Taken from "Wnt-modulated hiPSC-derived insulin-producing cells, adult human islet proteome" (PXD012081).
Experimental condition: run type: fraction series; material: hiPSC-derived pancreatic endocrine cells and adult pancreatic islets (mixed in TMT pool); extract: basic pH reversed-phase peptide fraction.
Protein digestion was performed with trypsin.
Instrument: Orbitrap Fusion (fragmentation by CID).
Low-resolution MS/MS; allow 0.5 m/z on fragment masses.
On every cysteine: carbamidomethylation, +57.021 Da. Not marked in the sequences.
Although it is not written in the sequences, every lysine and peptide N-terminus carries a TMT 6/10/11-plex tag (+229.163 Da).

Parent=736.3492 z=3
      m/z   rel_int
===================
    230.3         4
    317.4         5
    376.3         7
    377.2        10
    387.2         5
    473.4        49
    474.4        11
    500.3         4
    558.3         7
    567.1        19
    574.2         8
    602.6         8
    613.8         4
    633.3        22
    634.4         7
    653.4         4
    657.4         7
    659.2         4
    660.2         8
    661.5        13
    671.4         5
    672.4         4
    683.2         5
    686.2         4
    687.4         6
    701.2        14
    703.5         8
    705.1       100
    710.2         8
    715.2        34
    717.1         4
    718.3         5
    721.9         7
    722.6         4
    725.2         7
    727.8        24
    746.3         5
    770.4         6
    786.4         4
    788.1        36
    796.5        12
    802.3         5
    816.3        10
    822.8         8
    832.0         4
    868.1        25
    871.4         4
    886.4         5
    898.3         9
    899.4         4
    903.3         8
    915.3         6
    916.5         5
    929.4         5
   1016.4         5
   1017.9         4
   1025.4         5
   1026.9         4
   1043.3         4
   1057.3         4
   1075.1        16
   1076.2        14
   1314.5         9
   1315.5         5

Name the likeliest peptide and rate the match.
M[Oxidation]PGEGWGDPCELCPK
Probability: 0.99
Close rivals: nothing close

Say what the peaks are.
473.4  y2
788.1  b12++
868.1  b13++
633.3  y3
567.1  y7++
377.2  b1
1314.5  b10-H2O
903.3  b6
660.2  b4
634.4  y3 isotope
376.3  y1
1315.5  b10-H2O isotope

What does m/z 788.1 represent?
m/z 788.1 is due to b12++, that is, the first 12 residues (MPGEGWGDPCEL), charge 2+.